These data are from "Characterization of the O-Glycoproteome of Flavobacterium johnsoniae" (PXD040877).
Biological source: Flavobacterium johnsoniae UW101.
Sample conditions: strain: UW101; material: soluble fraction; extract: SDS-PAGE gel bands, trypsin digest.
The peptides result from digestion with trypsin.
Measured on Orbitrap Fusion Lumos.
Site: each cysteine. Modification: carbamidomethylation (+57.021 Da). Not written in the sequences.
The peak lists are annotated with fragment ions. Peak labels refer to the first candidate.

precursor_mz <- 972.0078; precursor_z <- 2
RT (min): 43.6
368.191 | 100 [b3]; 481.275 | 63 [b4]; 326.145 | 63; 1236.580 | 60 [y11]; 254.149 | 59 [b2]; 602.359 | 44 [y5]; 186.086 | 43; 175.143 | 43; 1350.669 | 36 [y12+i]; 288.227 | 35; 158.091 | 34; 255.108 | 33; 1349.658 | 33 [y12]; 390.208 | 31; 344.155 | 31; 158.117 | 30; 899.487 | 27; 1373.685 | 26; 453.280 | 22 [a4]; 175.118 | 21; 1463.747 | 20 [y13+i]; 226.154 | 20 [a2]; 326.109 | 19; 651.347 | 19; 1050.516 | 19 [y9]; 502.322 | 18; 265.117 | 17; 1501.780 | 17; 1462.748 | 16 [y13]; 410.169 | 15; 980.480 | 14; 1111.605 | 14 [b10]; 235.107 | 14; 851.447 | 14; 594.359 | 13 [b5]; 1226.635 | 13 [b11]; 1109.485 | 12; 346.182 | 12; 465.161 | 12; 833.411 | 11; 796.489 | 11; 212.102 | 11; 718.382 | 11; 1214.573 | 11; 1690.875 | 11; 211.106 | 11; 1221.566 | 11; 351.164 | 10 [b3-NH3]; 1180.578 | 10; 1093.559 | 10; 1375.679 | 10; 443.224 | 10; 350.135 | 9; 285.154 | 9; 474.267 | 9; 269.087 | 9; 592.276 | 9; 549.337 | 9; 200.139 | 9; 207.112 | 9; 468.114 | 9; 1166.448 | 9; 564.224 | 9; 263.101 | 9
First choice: [+26.0157]-VQNLLIGEAFDDLREGK - 0.85
Theoretical neutral mass: 1942.0160 Da; Precursor error: -7.7 ppm; Explained intensity: 39%; Bonds covered: 9 of 16; Species: Flavobacterium johnsoniae